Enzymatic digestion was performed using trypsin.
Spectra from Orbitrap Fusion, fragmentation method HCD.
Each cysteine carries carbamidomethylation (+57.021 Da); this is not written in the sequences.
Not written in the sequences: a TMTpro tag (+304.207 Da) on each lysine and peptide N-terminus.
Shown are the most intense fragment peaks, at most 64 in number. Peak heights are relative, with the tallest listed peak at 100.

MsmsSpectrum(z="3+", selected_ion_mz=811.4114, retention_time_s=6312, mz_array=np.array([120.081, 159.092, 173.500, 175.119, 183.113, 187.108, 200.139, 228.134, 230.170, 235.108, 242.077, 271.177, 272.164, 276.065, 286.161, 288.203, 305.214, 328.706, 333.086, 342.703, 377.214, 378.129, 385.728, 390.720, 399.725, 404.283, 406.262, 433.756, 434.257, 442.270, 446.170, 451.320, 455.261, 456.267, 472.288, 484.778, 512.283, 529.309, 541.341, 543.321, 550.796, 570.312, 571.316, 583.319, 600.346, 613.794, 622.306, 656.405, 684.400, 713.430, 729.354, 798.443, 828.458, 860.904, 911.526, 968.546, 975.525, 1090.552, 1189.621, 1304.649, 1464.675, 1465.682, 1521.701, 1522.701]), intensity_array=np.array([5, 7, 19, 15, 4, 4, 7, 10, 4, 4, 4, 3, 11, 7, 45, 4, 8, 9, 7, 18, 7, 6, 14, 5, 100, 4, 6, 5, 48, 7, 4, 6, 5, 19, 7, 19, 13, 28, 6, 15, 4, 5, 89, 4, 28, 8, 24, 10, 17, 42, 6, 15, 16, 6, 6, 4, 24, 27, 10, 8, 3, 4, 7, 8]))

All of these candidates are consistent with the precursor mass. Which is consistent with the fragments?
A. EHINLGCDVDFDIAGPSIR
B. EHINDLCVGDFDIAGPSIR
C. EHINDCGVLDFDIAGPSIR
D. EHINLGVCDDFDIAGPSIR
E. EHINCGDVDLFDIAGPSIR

Answer: A
A count of matched b and y ions gives 26 for A, 17 for B, 17 for C, 23 for D and 16 for E.

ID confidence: 99%
Explained peaks: 120.081 (immonium F), 175.119 (y1), 228.134 (y4-17(2+)), 271.177 (y2-17), 276.065 (int(CD)), 286.161 (b2(2+)), 288.203 (y2), 305.214 (whole tag), 333.086 (int(GCD)), 342.703 (b3(2+)), 378.129 (int(DFD)), 390.720 (b4-18(2+)), 399.725 (b4(2+)), 406.262 (a1), 434.257 (b1), 446.170 (int(LGCD)), 455.261 (y4-17), 456.267 (b5(2+)), 472.288 (y4), 484.778 (b6(2+)), 512.283 (y5-17), 529.309 (y5), 543.321 (a2), 571.316 (b2), 583.319 (y6-17), 600.346 (y6), 613.794 (b8-17(2+)), 622.306 (b8(2+)), 656.405 (a3), 684.400 (b3), 713.430 (y7), 729.354 (b10(2+)), 798.443 (b4), 828.458 (y8), 911.526 (b5), 968.546 (b6), 975.525 (y9), 1090.552 (y10), 1189.621 (y11), 1304.649 (y12), 1464.675 (y13), 1465.682 (y13+i), 1521.701 (y14), 1522.701 (y14+i)